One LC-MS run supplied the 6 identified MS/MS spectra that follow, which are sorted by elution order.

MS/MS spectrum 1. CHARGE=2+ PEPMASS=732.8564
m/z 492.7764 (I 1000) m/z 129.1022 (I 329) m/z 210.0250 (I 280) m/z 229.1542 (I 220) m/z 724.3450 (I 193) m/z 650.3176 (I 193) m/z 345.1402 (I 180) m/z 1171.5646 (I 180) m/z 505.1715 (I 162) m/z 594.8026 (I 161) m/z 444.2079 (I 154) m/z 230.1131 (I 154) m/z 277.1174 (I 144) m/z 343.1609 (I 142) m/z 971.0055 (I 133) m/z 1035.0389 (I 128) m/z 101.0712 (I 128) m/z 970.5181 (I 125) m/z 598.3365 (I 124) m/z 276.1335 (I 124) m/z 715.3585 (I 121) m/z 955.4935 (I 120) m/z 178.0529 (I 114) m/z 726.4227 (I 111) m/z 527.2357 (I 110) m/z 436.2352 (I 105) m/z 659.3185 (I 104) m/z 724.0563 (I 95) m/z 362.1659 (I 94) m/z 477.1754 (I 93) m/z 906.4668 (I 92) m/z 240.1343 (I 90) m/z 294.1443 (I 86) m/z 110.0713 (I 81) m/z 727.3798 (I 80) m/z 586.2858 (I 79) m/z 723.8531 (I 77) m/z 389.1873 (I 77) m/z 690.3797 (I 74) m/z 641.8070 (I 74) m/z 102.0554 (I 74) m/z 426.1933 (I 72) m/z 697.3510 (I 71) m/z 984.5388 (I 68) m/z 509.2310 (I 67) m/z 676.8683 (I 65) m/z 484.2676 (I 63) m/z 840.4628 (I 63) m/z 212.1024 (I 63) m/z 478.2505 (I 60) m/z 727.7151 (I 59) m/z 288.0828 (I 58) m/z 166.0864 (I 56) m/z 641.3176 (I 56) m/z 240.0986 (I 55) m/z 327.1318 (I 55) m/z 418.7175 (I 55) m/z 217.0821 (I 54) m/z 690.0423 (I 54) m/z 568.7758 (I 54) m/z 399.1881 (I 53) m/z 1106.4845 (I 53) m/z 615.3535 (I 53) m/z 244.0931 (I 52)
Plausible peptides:
  GALREAKNDSEQF (0.99)
Calculated monoisotopic mass: 1463.7005 Da
Precursor mass error: -1.5 ppm
Stretches of unproven order: G1-A6, S10-E11
Fragment assignments:
  166.09 y1
  294.14 y2
  598.34 b6
  726.42 b7
  840.46 b8
  955.49 b9
  478.25 b9^2+
  1171.56 b11
  586.29 b11^2+
  650.32 b12^2+
  276.13 y2-18
  277.12 y2-17
  641.32 b12-18^2+
  641.81 b12-17^2+
  101.07 a2
  723.85 p-18^2+
  724.35 p-17^2+
  327.13 int SEQ-18
  345.14 int SEQ
  102.06 imm E

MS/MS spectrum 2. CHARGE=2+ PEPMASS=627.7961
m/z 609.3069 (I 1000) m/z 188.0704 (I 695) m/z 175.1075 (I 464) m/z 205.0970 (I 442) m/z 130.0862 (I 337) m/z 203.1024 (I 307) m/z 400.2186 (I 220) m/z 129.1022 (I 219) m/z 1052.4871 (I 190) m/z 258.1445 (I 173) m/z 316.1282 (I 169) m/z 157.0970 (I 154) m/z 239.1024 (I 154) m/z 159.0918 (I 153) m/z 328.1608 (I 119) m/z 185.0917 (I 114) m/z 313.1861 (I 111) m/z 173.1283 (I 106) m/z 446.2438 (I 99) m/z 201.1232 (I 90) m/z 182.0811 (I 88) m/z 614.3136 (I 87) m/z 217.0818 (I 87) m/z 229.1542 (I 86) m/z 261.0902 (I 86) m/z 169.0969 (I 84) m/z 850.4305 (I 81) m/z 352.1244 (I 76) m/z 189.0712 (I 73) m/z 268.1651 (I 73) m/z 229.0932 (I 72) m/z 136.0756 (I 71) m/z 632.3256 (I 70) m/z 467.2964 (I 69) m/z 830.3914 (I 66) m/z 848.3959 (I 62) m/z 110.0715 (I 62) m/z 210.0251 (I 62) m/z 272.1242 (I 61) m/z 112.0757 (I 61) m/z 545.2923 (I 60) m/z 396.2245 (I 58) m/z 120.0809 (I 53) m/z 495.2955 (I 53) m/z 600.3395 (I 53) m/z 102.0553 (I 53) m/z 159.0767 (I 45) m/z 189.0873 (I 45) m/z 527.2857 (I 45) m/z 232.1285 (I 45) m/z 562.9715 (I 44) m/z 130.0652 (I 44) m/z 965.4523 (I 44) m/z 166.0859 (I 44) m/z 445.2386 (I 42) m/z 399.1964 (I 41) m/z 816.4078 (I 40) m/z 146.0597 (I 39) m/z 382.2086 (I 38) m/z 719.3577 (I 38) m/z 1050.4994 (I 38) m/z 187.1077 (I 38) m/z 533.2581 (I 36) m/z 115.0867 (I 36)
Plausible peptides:
  TTSDTKTVSEW (0.90)
Calculated monoisotopic mass: 1253.5776 Da
Precursor mass error: +0.1 ppm
Stretches of unproven order: T5-E10
Fragment assignments:
  205.10 y1
  850.43 y7
  965.45 y8
  1052.49 y9
  203.10 b2
  1050.50 b10
  316.13 y2-18
  185.09 b2-18
  272.12 b3-18
  816.41 b8-18
  175.11 a2
  102.06 imm E
  159.09 imm W

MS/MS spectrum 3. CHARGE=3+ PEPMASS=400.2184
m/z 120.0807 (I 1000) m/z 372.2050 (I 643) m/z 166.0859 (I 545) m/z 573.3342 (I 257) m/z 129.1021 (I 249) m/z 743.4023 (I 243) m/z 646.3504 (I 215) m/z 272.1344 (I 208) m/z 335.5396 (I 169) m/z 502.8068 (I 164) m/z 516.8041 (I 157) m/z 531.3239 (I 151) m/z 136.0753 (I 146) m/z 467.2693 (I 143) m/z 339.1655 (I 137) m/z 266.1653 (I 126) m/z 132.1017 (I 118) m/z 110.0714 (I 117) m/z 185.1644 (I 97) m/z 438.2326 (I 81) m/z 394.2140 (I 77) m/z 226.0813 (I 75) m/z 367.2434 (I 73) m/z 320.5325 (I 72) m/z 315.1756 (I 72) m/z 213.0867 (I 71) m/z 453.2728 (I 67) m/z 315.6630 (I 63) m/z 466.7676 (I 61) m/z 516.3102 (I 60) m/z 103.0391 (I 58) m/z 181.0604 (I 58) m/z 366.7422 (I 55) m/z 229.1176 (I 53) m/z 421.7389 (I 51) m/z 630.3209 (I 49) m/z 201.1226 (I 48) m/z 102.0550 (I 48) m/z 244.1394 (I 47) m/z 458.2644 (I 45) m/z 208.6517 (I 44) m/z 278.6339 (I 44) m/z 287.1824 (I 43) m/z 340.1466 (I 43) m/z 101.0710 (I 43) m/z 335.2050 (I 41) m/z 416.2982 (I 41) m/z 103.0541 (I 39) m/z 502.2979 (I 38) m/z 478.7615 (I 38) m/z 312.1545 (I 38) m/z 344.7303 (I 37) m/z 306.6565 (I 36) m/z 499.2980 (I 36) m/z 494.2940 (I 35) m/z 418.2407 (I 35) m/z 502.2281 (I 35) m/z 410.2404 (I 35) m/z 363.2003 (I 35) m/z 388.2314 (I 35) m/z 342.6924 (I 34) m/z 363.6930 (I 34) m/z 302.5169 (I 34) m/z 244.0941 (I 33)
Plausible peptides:
  QDLVPDDRKL (0.99)
Calculated monoisotopic mass: 1197.6354 Da
Precursor mass error: -1.6 ppm
Stretches of unproven order: Q1-D2, R8-K9
Fragment assignments:
  132.10 y1
  416.30 y3
  208.65 y3^2+
  531.32 y4
  266.17 y4^2+
  646.35 y5
  743.40 y6
  372.21 y6^2+
  421.74 y7^2+
  244.09 b2
  363.20 y6-18^2+
  363.69 y6-17^2+
  226.08 b2-18
  339.17 b3-18
  340.15 b3-17
  438.23 b4-18
  101.07 a1
  394.21 p-18^3+
  312.15 int VPD

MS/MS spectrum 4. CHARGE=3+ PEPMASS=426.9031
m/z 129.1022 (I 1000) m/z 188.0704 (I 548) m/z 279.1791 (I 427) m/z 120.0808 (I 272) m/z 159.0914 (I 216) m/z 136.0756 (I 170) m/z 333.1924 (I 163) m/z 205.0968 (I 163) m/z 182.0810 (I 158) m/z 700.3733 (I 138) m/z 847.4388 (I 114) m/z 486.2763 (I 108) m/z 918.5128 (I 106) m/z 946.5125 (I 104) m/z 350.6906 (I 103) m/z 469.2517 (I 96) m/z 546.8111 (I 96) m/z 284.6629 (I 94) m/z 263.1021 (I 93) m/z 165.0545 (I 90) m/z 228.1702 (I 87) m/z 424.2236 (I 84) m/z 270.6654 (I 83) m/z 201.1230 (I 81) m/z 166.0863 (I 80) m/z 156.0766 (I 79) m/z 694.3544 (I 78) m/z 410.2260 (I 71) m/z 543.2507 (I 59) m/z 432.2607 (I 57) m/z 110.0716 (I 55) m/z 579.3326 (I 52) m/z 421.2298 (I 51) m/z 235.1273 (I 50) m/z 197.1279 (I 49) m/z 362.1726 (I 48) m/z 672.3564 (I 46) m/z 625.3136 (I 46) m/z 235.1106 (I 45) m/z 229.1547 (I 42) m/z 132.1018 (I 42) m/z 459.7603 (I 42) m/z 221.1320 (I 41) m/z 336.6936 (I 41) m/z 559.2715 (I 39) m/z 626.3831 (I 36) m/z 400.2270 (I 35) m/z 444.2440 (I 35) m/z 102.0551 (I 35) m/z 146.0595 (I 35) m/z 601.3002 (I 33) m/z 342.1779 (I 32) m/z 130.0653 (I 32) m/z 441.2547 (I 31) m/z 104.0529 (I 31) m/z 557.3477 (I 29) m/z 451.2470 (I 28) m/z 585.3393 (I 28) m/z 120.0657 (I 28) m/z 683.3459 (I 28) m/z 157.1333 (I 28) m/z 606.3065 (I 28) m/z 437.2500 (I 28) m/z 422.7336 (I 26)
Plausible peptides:
  RKSNVDFVKW (0.99)
Calculated monoisotopic mass: 1277.6881 Da
Precursor mass error: -0.5 ppm
Stretches of unproven order: R1-N4
Fragment assignments:
  205.10 y1
  333.19 y2
  432.26 y3
  579.33 y4
  694.35 y5
  486.28 b4
  585.34 b5
  700.37 b6
  350.69 b6^2+
  847.44 b7
  424.22 b7^2+
  946.51 b8
  469.25 b4-17
  235.13 b4-17^2+
  284.66 b5-17^2+
  683.35 b6-17
  342.18 b6-17^2+
  557.35 a5
  918.51 a8
  421.23 p-17^3+
  362.17 int VDF
  120.08 imm F
  159.09 imm W

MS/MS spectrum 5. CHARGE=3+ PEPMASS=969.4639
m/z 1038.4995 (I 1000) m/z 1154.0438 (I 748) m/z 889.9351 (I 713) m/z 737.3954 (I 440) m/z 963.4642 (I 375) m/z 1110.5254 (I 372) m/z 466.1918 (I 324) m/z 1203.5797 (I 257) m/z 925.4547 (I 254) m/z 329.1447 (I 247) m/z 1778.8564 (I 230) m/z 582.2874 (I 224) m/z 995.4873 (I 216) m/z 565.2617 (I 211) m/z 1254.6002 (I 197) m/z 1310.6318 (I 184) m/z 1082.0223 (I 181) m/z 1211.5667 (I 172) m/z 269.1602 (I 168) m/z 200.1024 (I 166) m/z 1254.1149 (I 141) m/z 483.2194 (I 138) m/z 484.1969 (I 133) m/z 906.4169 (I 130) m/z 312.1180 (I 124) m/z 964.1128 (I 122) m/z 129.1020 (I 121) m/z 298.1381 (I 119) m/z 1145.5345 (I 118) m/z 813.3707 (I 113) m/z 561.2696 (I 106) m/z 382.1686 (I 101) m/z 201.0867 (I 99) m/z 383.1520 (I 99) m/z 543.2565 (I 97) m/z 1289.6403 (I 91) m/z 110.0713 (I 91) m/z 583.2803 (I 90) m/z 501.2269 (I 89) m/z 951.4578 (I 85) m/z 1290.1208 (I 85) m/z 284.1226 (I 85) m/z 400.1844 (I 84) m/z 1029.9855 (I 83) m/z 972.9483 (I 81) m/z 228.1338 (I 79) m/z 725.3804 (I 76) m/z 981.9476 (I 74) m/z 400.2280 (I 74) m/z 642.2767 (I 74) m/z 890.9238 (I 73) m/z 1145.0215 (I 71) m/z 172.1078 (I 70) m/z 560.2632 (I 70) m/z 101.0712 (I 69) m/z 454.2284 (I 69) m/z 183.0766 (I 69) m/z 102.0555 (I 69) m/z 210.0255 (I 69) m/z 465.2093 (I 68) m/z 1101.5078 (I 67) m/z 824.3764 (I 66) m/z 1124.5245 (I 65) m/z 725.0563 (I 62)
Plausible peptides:
  QAEATVSGSPEAPGTNVVSEPREEGSAHL (0.99)
Calculated monoisotopic mass: 2905.3690 Da
Precursor mass error: +0.3 ppm
Stretches of unproven order: Q1-A2, P10-E11, P13-V17, P21-A27, H28-L29
Fragment assignments:
  269.16 y2
  995.49 y9
  1124.52 y10
  1211.57 y11
  1310.63 y12
  1778.86 y17
  889.94 y17^2+
  925.45 y18^2+
  1038.50 y20^2+
  1082.02 y21^2+
  1110.53 y22^2+
  1154.04 y23^2+
  1203.58 y24^2+
  1254.11 y25^2+
  200.10 b2
  329.14 b3
  400.18 b4
  501.23 b5
  1029.99 y20-17^2+
  1145.53 y23-17^2+
  183.08 b2-17
  312.12 b3-17
  382.17 b4-18
  383.15 b4-17
  483.22 b5-18
  484.20 b5-17
  582.29 b6-18
  813.37 b9-18
  101.07 a1
  172.11 a2
  963.46 p-18^3+
  201.09 int AE
  298.14 int PEA
  102.06 imm E
  110.07 imm H

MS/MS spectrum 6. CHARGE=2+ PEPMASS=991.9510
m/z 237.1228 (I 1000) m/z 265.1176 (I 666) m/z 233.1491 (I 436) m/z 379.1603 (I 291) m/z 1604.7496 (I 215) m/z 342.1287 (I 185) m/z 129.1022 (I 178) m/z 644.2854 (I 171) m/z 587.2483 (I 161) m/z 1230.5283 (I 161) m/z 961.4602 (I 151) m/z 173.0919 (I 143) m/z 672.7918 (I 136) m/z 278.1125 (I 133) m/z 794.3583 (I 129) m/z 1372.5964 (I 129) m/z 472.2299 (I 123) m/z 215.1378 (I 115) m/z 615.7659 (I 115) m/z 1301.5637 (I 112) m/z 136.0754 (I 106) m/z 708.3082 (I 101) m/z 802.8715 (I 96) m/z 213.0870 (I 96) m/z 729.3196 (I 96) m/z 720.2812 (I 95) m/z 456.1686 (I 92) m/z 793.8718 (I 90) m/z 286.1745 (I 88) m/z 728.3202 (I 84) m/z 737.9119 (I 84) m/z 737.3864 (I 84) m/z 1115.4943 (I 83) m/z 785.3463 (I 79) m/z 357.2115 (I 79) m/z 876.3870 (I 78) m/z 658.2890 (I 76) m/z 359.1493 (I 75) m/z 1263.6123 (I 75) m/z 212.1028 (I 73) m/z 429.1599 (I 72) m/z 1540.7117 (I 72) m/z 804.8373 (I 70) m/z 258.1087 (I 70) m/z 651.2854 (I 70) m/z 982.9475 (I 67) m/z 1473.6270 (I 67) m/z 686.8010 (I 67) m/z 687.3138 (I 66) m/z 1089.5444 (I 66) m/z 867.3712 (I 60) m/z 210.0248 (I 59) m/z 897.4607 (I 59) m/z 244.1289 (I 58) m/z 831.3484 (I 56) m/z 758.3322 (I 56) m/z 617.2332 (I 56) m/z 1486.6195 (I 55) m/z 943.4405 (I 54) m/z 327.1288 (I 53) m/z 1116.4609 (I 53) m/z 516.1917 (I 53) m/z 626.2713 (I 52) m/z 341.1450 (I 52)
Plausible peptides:
  TYNPDESSKPNM(ox)IDAATL (0.90)
Calculated monoisotopic mass: 1981.8939 Da
Precursor mass error: -3.2 ppm
Stretches of unproven order: T1-Y2, P4-E6, P10-D14, T17-L18
Fragment assignments:
  233.15 y2
  961.46 y9
  1089.54 y10
  1263.61 y12
  1604.75 y15
  802.87 y15^2+
  265.12 b2
  379.16 b3
  720.28 b6
  804.84 b14^2+
  215.14 y2-18
  286.17 y3-18
  357.21 y4-18
  897.46 y9-64
  943.44 y9-18
  793.87 y15-18^2+
  794.36 y15-17^2+
  831.35 b15-18^2+
  867.37 b16-17^2+
  237.12 a2
  982.95 p-18^2+
  173.09 int AT
  212.10 int NP
  213.09 int PD
  244.13 int AAT
  258.11 int DAA
  278.11 int YN
  327.13 int NPD
  342.13 int PDE
  429.16 int PDES
  456.17 int NPDE
  516.19 int PDESS
  587.25 int PNM(ox)ID
  644.29 int PDESSK
  136.08 imm Y

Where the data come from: Organism: Homo sapiens. Enzyme: chymotrypsin. MS2 spectra: HCD, acquired on Q Exactive Plus.